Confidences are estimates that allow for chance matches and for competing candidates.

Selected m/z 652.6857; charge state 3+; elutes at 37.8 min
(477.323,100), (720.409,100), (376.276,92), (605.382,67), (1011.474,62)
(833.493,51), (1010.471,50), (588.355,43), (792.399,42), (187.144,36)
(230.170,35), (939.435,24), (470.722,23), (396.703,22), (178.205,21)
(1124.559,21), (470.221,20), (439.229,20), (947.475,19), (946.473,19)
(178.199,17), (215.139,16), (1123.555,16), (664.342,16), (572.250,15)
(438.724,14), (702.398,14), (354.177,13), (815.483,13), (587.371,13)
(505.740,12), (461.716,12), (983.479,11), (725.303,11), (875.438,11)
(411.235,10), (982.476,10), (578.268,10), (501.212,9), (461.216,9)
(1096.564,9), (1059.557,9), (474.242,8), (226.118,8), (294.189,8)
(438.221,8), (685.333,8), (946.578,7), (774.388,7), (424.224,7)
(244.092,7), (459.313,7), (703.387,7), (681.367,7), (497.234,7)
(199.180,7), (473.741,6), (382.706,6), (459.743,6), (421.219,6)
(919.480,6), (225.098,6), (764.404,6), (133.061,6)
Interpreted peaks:
376.276 y1 +K[TMT6plex]
477.323 y2 +T
605.382 y3 +Q
720.409 y4 +D
833.493 y5 +L
946.578 y6 +L
215.139 b2 +TL
439.229 b4 +SH
664.342 b6 +PQ
792.399 b7 +Q
396.703 b7++
939.435 b8 +M[Oxidation]
470.221 b8++
1010.471 b9 +A
505.740 b9++
1123.555 b10 +L
459.313 y2-H2O
587.371 y3-H2O
588.355 y3-NH3
294.189 y3-H2O++
702.398 y4-H2O
703.387 y4-NH3
815.483 y5-H2O
919.480 y14-NH3++
421.219 b4-H2O
774.388 b7-H2O
875.438 b8-CH4SO
461.216 b8-H2O++
946.473 b9-CH4SO
1059.557 b10-CH4SO
187.144 a2
411.235 a4
764.404 a7
982.476 a9
225.098 internal SH
226.118 internal PQ
244.092 internal DQ
354.177 internal PQQ
501.212 internal PQQM[Oxidation]
572.250 internal PQQM[Oxidation]A
685.333 internal PQQM[Oxidation]AL
230.170 intact tag
470.722 b8++ M+1
947.475 b9-CH4SO M+1
983.479 a9 M+1
1011.474 b9 M+1
1124.559 b10 M+1
First choice: TLSHPQQM[Oxidation]ALLDQTK[TMT6plex], very high
Molecular formula: C81[13C]4H143N22[15N]O27S
Error: +0.2 ppm
Matched intensity: 87%
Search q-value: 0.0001
From protein: Talin-1 (Tln1, P26039)
Location: 1752-1766
Neutral mass: 1955.035 Da

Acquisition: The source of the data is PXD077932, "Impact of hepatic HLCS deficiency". Species sampled: Mus musculus. Experimental condition: run type: fraction series; material: liver; genotype: Hlcs floxed; time: 24 h fasted; tmt mix: eGFP-injected control and iCre-injected Hlcs liver knockout; fraction: 19. enzyme=trypsin. MS instrument: Orbitrap Fusion Lumos | fragmentation: HCD.